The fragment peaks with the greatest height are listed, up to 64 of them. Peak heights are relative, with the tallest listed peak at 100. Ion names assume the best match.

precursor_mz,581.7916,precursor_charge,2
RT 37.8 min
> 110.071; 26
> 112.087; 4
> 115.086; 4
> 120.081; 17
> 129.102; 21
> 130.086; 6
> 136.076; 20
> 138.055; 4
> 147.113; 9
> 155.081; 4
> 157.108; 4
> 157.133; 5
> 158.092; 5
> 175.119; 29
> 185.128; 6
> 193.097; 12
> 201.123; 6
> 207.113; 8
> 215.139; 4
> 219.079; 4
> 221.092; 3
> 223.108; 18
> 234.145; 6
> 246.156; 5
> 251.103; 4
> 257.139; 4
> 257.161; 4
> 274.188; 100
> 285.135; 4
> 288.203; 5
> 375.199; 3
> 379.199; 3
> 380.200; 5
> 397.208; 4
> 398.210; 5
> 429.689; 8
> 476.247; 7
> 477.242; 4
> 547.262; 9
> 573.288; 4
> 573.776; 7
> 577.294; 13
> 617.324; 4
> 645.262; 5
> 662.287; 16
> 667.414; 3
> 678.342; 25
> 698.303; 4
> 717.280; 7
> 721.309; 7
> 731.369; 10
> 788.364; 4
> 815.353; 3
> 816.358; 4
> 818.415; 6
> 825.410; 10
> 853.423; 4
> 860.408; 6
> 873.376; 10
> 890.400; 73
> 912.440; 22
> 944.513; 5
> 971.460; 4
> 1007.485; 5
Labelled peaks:
ion	m/z
y1 +R	175.119
y2 +A	246.156
y3 +E	375.199
y5 +LE	617.324
y1-H2O	157.108
y1-NH3	158.092
b4-NH3	398.210
b9-NH3	971.460
precursor-NH3 2+	573.288
immonium R-NH3	112.087
Interpretation: KSAQMLEEAR (confidence 75%) or HFGENMVISK as its M+1 isotope (confidence 10%) or other (confidence 15%)
The evidence is split between these peptides.
Measured neutral mass: 1161.569 Da
Probable co-eluting peptide: GYNFTTTAER (2+, m/z 580.27): b2 221.092, y4 476.247, y5 577.294, y6 678.342, y7 825.410

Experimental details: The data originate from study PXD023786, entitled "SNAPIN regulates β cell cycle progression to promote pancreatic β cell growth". Sample organism: Mus musculus. Sample details: strain: Min6; material: pancreatic beta cell line cells; treatment: anti-Flag pull-down; extract: Flag immunoprecipitation eluate. Proteolytic enzyme: trypsin. For these measurements the instrument was Orbitrap Fusion Lumos and fragmentation was done by HCD.